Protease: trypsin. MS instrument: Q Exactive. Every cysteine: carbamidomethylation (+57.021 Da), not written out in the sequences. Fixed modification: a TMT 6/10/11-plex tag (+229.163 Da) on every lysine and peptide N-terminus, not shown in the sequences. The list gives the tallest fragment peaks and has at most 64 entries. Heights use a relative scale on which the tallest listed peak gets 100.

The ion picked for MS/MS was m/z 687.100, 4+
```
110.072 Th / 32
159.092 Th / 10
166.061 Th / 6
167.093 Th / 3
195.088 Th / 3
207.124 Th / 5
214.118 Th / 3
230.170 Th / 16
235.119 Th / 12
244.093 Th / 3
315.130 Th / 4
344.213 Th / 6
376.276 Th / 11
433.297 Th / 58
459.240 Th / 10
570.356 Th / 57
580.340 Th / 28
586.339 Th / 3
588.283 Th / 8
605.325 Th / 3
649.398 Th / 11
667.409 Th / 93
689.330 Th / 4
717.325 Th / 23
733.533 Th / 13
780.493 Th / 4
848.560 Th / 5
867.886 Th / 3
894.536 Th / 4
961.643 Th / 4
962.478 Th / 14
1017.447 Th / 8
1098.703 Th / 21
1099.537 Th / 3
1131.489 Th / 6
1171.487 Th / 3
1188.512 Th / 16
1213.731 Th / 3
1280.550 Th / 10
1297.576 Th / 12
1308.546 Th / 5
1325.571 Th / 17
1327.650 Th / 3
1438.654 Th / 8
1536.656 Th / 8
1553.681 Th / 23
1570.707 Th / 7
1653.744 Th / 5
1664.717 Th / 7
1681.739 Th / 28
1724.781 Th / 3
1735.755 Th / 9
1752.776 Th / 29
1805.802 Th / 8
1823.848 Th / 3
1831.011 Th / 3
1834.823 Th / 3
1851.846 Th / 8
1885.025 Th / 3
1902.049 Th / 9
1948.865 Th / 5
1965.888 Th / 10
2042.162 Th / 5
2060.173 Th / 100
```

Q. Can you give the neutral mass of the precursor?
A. With 1.00728 as the proton mass, (m/z − 1.00728) × 4 = 2744.371 Da.

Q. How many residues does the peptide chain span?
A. Peptide length = 20 residues.

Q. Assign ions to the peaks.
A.
376.276: y1 +K
433.297: y2 +G
570.356: y3 +H
667.409: y4 +P
780.493: y5 +I
894.536: y6 +N
344.213: b1 +N
459.240: b2 +D
588.283: b3 +E
717.325: b4 +E
1017.447: b6 +WN
1131.489: b7 +N
1188.512: b8 +G
1325.571: b9 +H
1438.654: b10 +L
1553.681: b11 +D
1681.739: b12 +Q
1752.776: b13 +A
1851.846: b14 +V
1965.888: b15 +N
649.398: y4-H2O
1171.487: b8-NH3
1308.546: b9-NH3
1536.656: b11-NH3
1664.717: b12-NH3
1735.755: b13-NH3
867.886: b13-H2O^2+
1834.823: b14-NH3
1948.865: b15-NH3
689.330: a4
1297.576: a9
1653.744: a12
1724.781: a13
1823.848: a14
167.093: int GH-CO
195.088: int GH
207.124: int PH-CO
214.118: int VN
235.119: int PH
244.093: int DQ
315.130: int DQA
110.072: H immonium
159.092: W immonium
230.170: intact tag

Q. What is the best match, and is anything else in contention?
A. NDEEWNNGHLDQAVNIPHGK
How sure: 99%
Could also be: none

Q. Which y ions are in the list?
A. y1, y2, y3, y4, y5 and y6.

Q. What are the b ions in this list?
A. b1, b2, b3, b4, b6, b7, b8, b9, b10, b11, b12, b13, b14 and b15.